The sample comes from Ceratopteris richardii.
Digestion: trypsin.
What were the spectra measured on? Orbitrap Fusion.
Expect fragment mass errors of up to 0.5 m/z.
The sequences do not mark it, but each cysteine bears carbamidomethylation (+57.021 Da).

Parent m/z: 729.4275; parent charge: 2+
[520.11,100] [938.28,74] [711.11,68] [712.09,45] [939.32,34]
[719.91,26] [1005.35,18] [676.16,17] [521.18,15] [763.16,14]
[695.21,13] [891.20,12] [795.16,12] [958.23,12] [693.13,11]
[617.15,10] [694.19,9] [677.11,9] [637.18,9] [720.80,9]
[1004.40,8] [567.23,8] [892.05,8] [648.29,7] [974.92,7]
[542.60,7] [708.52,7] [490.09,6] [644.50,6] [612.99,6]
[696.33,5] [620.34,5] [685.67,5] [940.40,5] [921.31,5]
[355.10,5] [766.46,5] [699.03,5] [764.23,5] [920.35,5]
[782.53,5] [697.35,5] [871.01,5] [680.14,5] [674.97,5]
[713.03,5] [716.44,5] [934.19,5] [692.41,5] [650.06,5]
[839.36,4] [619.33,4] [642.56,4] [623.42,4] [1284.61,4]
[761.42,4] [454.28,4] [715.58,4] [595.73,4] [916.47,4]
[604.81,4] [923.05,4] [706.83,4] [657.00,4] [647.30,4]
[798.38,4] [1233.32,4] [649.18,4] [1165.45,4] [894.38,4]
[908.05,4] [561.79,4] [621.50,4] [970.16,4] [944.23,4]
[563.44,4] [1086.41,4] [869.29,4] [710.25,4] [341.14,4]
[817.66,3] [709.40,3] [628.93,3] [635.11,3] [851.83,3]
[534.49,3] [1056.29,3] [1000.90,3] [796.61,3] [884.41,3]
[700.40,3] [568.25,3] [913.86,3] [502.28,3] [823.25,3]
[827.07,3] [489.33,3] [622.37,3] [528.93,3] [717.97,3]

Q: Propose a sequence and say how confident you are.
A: VIAAVIQSGVPFTR (99%)

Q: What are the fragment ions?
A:
mz,ion
355.10,b4
520.11,y4
521.18,y4 isotope
567.23,b6
568.25,b6 isotope
676.16,y6
677.11,y6 isotope
695.21,b7
696.33,b7 isotope
763.16,y7
839.36,b9
891.20,y8
892.05,y8 isotope
920.35,b10-H2O
921.31,b10-NH3
938.28,b10
939.32,b10 isotope
1004.40,y9
1086.41,y10-NH3
1165.45,b12-NH3